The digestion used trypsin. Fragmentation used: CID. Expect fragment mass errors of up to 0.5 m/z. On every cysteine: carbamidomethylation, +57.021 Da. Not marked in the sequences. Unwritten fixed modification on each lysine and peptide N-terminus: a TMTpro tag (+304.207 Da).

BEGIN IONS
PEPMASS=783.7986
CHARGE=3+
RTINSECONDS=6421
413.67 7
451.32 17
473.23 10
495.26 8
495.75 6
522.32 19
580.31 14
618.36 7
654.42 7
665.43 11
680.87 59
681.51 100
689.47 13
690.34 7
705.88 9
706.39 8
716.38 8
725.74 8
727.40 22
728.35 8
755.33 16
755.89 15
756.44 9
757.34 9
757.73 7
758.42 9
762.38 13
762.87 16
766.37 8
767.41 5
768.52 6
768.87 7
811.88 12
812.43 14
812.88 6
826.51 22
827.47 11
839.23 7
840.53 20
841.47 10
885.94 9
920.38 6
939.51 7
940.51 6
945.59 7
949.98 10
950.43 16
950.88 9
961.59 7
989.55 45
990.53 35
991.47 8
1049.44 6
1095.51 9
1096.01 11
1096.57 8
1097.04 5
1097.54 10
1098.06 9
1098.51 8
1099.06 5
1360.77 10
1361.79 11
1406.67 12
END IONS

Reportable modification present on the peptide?
No, nothing to report.

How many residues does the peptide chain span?
A total of 15 residues.

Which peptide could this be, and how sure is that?
1. TLVAHYPPVQVLFEK - 0.99

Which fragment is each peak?
ion	m/z
y9 2+	680.87
b6	989.55
b6 13C	990.53
b5	826.51
y3	727.40
y4	840.53
y1	451.32
b11 2+	755.33
y10 2+	762.87
b14 2+	950.43
y2	580.31
b12 2+	812.43
b4	689.47
b5 13C	827.47
y4 13C	841.47
y9	1360.77
b10 2+	705.88
b13 2+	885.94
y3 13C	728.35
b6 2+	495.26
y5	939.51
b3	618.36
a6	961.59
b4 13C	690.34
b5 2+	413.67

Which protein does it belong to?
DNA mismatch repair protein Msh6 (MSH6, P52701), residues 584 to 598.

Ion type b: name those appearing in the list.
b3, b4, b5, b6, b10, b11, b12, b13 and b14.